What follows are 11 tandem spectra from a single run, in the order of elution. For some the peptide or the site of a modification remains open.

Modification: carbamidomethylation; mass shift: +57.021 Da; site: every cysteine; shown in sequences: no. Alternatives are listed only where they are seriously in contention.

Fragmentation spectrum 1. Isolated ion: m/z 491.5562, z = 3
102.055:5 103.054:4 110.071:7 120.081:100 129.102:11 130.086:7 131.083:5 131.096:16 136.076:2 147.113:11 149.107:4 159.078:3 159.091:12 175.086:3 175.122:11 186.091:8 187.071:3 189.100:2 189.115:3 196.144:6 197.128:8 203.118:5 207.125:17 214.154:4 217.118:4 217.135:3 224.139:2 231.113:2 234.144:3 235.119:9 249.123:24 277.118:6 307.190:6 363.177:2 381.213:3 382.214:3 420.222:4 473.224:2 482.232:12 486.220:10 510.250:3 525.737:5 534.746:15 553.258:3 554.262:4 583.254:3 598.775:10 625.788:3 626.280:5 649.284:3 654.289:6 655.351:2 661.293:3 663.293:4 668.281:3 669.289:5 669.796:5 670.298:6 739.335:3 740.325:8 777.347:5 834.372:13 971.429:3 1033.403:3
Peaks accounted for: 147.113: y1 +K, 420.222: y3 +SW, 649.284: y6 +GGD, 777.347: y8 +GA, 834.372: y9 +G, 971.429: y10 +H, 486.220: y10^2, 534.746: y11^2 +P, 598.775: y13^2 +GA, 663.293: y14^2 +E, 277.118: b2 +FE, 129.102: y1-H2O, 130.086: y1-NH3, 525.737: y11-H2O^2, 654.289: y14-H2O^2, 249.123: a2, 187.071: int(EG), 207.125: int(PH-CO), 235.119: int(PH), 363.177: int(GAPH), 102.055: immonium E, 110.071: immonium H, 120.081: immonium F, 159.091: immonium W
Rank 1: FEGAPHGGAGGDSWK
Confidence in the match: firm, 99%
Modifications: none; Explained intensity: 62%; Backbone bonds with an ion: 9 of 14; Taxon: Physcomitrium patens; Precursor neutral mass: 1471.647 Da

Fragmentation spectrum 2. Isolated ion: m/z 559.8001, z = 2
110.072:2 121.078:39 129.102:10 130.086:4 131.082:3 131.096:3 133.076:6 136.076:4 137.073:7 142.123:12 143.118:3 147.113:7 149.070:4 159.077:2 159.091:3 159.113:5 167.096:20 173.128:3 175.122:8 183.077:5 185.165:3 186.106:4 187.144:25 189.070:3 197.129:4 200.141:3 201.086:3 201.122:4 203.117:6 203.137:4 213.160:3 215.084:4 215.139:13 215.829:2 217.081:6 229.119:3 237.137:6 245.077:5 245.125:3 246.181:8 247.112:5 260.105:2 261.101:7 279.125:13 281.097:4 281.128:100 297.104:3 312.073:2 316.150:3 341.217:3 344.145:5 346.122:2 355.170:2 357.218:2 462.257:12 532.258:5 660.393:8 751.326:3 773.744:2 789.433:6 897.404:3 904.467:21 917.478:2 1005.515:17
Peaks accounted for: 147.113: y1 +K, 246.181: y2 +V, 462.257: y4 +SE, 660.393: y6 +VV, 789.433: y7 +E, 904.467: y8 +D, 1005.515: y9 +T, 215.139: b2 +IT, 129.102: y1-H2O, 130.086: y1-NH3, 357.218: y3-H2O, 197.129: b2-H2O, 187.144: a2, 316.150: int(VSE), 344.145: int(DEV)
Rank 1: ITDEVVSEVK
Confidence in the match: firm, 99%
Modifications: none; Explained intensity: 29%; Backbone bonds with an ion: 7 of 9; Taxon: Physcomitrium patens; Precursor neutral mass: 1117.586 Da

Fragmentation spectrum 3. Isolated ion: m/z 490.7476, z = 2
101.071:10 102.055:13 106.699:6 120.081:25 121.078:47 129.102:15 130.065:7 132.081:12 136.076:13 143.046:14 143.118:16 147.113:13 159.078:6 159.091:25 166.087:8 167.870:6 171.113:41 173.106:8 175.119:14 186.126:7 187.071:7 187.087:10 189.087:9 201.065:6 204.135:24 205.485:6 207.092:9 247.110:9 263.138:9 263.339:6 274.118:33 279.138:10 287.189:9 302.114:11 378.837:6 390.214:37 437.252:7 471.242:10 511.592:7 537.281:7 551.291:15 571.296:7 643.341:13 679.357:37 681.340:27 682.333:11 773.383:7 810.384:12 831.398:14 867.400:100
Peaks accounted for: 147.113: y1 +K, 204.135: y2 +G, 390.214: y3 +W, 537.281: y4 +F, 681.340: y6 +GS, 810.384: y7 +E, 867.400: y8 +G, 171.113: b2 +IG, 129.102: y1-H2O, 186.126: y2-H2O, 143.118: a2, 159.078: int(GE-CO), 187.071: int(GE), 102.055: immonium E, 120.081: immonium F, 159.091: immonium W
Rank 1: IGEGSFWGK
Confidence in the match: firm, 99%
Modifications: none; Explained intensity: 48%; Backbone bonds with an ion: 7 of 8; Taxon: Physcomitrium patens; Precursor neutral mass: 979.481 Da

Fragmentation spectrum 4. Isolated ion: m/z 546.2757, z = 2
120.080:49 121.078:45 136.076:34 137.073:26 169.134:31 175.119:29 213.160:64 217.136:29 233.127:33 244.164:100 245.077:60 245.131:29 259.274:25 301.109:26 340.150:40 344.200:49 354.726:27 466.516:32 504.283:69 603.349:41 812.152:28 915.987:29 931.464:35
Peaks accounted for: 244.164: y2 +PK, 504.283: y4 +PY, 603.349: y5 +V, 245.077: b2 +ED, 340.150: b3-H2O, 344.200: int(LMV), 136.076: immonium Y
Rank 1: EDLMVPYPK
Confidence in the match: firm, 99%
Modifications: none; Explained intensity: 42%; Backbone bonds with an ion: 4 of 8; Taxon: Physcomitrium patens; Precursor neutral mass: 1090.537 Da

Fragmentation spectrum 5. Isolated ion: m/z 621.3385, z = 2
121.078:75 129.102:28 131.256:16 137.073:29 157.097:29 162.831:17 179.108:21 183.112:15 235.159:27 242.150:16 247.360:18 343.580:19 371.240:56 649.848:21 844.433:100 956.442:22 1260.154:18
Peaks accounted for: 371.240: y3 +PVR, 844.433: y7, 157.097: b2 +GV, 129.102: a2, 242.150: int(IQ)
Rank 1: GVIQPNFDPVR
Confidence in the match: good, 90%
Modifications: none; Explained intensity: 44%; Backbone bonds with an ion: 3 of 10; Precursor neutral mass: 1240.662 Da

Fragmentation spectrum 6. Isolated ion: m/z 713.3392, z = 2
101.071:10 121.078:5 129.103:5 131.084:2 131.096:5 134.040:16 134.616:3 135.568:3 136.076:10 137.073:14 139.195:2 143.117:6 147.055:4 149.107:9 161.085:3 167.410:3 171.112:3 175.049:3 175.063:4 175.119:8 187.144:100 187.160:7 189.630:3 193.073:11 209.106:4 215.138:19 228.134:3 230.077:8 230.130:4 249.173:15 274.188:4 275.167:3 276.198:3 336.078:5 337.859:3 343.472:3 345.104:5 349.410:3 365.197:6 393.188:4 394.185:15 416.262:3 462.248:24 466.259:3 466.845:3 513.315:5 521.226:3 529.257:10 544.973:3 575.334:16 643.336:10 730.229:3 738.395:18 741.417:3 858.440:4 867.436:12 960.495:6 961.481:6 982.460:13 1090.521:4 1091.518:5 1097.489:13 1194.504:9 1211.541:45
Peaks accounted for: 175.119: y1 +R, 274.188: y2 +V, 462.248: y4 +GM, 575.334: y5 +I, 738.395: y6 +Y, 867.436: y7 +E, 982.460: y8 +D, 1097.489: y9 +D, 1211.541: y10 +N, 215.138: b2 +TL, 1194.504: y10-NH3, 187.144: a2, 143.117: int(IG-CO), 171.112: int(IG), 228.134: int(LN), 230.077: int(ND), 345.104: int(NDD), 521.226: int(DEYI), 136.076: immonium Y
Rank 1: TLNDDEYIGMVR
Confidence in the match: firm, 99%
Modifications: none; Explained intensity: 57%; Backbone bonds with an ion: 9 of 11; Precursor neutral mass: 1424.664 Da

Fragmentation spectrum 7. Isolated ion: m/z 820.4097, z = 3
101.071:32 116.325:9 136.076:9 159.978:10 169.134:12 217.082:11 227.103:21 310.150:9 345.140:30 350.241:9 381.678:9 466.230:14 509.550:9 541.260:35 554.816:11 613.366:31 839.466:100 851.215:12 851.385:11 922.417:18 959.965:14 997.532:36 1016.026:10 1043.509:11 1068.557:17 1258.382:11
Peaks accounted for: 613.366: y5, 839.466: y7 +PE, 997.532: y9 +SA, 1068.557: y10 +A, 959.965: y18^2, 217.082: b2 +TD, 345.140: b3 +Q, 541.260: b5 +PV, 227.103: int(PE), 466.230: int(PEPAA), 101.071: immonium Q
Rank 1: TDQPVPEPAAEQQASAPEPELVR
Confidence in the match: good, 90%
Modifications: none; Explained intensity: 68%; Backbone bonds with an ion: 7 of 22; Taxon: Physcomitrium patens; Precursor neutral mass: 2458.207 Da

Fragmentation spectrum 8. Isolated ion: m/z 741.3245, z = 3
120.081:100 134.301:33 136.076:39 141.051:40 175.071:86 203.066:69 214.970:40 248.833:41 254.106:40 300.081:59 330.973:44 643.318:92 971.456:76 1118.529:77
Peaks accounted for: 643.318: y5, 971.456: y9, 1118.529: y10 +F, 203.066: b2 +DS, 300.081: b3-H2O, 175.071: a2, 120.081: immonium F
Rank 1: DSDESDGGELVFGGVDPDHFK
Confidence in the match: tentative, 60%
Precursor neutral mass: 2220.952 Da

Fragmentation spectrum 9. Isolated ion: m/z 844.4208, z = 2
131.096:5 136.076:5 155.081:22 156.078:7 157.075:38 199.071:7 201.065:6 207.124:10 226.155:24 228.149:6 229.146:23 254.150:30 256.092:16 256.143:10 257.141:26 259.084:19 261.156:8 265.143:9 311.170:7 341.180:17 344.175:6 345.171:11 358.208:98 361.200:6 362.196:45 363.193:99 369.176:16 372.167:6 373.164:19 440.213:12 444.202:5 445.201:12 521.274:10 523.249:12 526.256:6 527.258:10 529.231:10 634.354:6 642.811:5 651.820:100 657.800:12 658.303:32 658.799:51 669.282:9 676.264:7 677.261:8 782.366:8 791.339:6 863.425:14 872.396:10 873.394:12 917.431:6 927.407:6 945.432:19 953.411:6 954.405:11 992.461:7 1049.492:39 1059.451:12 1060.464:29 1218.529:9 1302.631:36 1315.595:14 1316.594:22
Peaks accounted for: 261.156: y3 +GGK, 358.208: y4 +P, 521.274: y5 +Y, 634.354: y6 +L, 863.425: y9 +GGD, 992.461: y10 +E, 1049.492: y11 +G, 1302.631: y14 +PGV, 651.820: y14^2, 341.180: y4-NH3, 642.811: y14-H2O^2, 199.071: b2-NH3, 256.092: b3-NH3, 369.176: b4-NH3, 523.249: b6-NH3, 254.150: int(PGV), 311.170: int(PGVG), 440.213: int(PGVGE), 136.076: immonium Y
Rank 1: TNGLPGVGEGGDLYPGGK
Confidence in the match: good, 90%
Modifications: none; Explained intensity: 38%; Backbone bonds with an ion: 8 of 17; Taxon: Physcomitrium patens; Precursor neutral mass: 1686.827 Da

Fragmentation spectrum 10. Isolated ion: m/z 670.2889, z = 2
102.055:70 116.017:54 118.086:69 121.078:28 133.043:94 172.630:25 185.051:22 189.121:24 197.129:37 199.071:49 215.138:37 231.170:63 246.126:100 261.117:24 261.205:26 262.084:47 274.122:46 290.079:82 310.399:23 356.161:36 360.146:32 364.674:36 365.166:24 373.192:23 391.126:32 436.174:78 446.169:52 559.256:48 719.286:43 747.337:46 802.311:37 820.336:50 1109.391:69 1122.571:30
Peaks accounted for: 118.086: y1 +V, 231.170: y2 +L, 274.122: b2 +CI, 446.169: b4 +GD, 559.256: b5 +L, 719.286: b6 +C, 820.336: b7 +T, 1109.391: b9 +CE, 802.311: b7-H2O, 133.043: a1, 246.126: a2, 262.084: int(CT), 290.079: int(CE), 391.126: int(TCE), 102.055: immonium E
Rank 1: CIGDLCTCELV
Confidence in the match: firm, 99%
Modifications: only the fixed ones; Explained intensity: 58%; Backbone bonds with an ion: 7 of 10; Taxon: Physcomitrium patens; Precursor neutral mass: 1338.563 Da

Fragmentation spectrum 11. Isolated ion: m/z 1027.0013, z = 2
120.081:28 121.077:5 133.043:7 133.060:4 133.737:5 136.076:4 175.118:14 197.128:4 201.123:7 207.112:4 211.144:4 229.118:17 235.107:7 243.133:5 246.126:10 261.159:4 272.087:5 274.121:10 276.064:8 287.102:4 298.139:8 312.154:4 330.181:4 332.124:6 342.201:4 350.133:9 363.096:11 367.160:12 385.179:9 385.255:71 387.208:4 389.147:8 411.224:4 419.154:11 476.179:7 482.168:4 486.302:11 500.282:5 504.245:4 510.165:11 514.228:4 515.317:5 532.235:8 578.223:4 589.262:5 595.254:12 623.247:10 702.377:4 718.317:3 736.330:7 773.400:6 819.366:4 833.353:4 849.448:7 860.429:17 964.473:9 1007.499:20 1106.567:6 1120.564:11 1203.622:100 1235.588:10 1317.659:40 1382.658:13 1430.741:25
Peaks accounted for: 175.118: y1 +R, 385.255: y3 +PI, 500.282: y4 +D, 773.400: y6 +CL, 860.429: y7 +S, 1007.499: y8 +F, 504.245: y8^2, 1106.567: y9 +V, 1203.622: y10 +P, 1317.659: y11 +N, 1430.741: y12 +L, 235.107: b2 +FS, 350.133: b3 +D, 510.165: b4 +C, 623.247: b5 +I, 736.330: b6 +L, 332.124: b3-H2O, 718.317: b6-H2O, 833.353: b7-NH3, 207.112: a2, 482.168: a4, 595.254: a5, 197.128: int(PV), 201.123: int(LD-CO), 211.144: int(PI), 229.118: int(LD), 246.126: int(CI-CO), 274.121: int(CI), 276.064: int(DC), 363.096: int(SDC), 387.208: int(CIL), 389.147: int(DCI), 476.179: int(SDCI), 120.081: immonium F, 133.043: immonium C(cam)
Rank 1: FSDCILNPVFSCLDPIR
Confidence in the match: firm, 99%
Modifications: only the fixed ones; Explained intensity: 73%; Backbone bonds with an ion: 13 of 16; Taxon: Physcomitrium patens; Precursor neutral mass: 2051.988 Da

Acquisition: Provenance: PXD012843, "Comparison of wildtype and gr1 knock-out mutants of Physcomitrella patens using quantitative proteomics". Sample origin: Physcomitrium patens. Experimental condition: material: protonema; treatment: high light; time: 1 h; mixed genotypes: wild type background (plastid roGFP2 sensor line) and gr1 knockout. The protease here was trypsin. Instrument: Q Exactive; fragmentation: HCD.